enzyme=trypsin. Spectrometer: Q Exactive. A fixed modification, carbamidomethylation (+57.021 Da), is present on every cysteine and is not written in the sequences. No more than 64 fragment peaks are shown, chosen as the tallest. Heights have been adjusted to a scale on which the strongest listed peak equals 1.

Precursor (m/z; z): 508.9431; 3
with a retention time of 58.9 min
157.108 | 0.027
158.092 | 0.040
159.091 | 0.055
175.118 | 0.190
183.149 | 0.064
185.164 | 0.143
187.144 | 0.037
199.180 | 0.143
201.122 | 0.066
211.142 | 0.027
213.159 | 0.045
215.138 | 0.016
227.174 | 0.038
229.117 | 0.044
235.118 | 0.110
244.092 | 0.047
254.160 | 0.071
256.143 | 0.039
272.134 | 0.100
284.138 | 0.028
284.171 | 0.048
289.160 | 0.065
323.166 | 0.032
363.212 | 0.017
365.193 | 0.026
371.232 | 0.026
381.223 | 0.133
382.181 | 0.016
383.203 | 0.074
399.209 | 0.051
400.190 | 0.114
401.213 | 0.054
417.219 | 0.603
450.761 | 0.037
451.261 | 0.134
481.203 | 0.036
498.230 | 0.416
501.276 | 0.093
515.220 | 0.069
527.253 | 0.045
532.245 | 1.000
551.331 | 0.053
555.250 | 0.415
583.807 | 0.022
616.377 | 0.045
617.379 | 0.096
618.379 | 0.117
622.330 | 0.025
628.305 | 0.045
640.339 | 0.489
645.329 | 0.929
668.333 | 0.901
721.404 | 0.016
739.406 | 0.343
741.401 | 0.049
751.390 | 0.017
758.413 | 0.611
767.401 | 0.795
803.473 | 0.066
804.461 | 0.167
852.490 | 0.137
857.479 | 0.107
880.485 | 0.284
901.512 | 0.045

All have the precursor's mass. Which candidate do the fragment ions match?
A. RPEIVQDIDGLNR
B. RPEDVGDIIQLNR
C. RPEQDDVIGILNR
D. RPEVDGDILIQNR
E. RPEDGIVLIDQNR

E = RPEDGIVLIDQNR. b and y ions that find a matching peak: 4 for A, 5 for B, 4 for C, 5 for D and 15 for E.

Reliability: confident, 99%
Assignments:
ion	m/z
y4	532.245
y5	645.329
b6	668.333
b7	767.401
y6	758.413
y3	417.219
a6	640.339
b4	498.230
b5	555.250
a7	739.406
b8	880.485
y1	175.118
internal-LI-28	199.180
internal-IV-28	185.164
a8	852.490
y3-17	400.190
y7	857.479
y2-17	272.134
b3	383.203
b2	254.160
y4-17	515.220
internal-ID-28	201.122
y2	289.160
y3-18	399.209
internal-DQ	244.092
a5	527.253
y5-17	628.305
internal-IV	213.159
internal-ID	229.117
y1-17	158.092
internal-LI	227.174
b4-17	481.203
y5^2+	323.166
y1-18	157.108
b3-18	365.193